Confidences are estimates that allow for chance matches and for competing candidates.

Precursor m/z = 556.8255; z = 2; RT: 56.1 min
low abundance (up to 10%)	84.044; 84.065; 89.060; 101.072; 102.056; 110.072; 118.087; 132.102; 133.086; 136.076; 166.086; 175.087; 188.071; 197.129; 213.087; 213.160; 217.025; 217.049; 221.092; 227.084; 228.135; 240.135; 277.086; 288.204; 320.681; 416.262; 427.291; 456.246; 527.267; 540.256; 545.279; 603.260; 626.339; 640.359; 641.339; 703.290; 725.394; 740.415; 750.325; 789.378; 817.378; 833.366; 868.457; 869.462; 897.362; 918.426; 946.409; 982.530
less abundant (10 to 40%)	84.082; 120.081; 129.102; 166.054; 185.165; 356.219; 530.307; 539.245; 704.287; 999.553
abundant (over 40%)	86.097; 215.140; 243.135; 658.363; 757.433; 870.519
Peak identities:
132.102,y1 +I
288.204,y2 +R
416.262,y3 +Q
530.307,y4 +N
658.363,y5 +Q
757.433,y6 +V
870.519,y7 +I
999.553,y8 +E
243.135,b2 +LE
356.219,b3 +I
641.339,y5-NH3
982.530,y8-NH3
215.140,a2
185.165,internal IV-CO
213.160,internal IV
228.135,internal VQ
527.267,internal QNQR
84.044,imm(E-H2O)
86.097,imm(L/I)
101.072,imm(Q)
102.056,imm(E)
Putative IDs:
1) LEIVQNQRI, 99%
PTMs: none; Molecular formula: C48H85N15O15; Error: +1.3 ppm; Intensity explained: 76%; Stretches of unproven order: none

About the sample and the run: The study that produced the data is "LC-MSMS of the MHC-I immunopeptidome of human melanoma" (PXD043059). Source organism: Homo sapiens. Recorded for this sample: extract: MHC class I immunoprecipitated peptides. Was there a digestion step? No, the peptides were measured without protease treatment. Source instrument: orbitrap.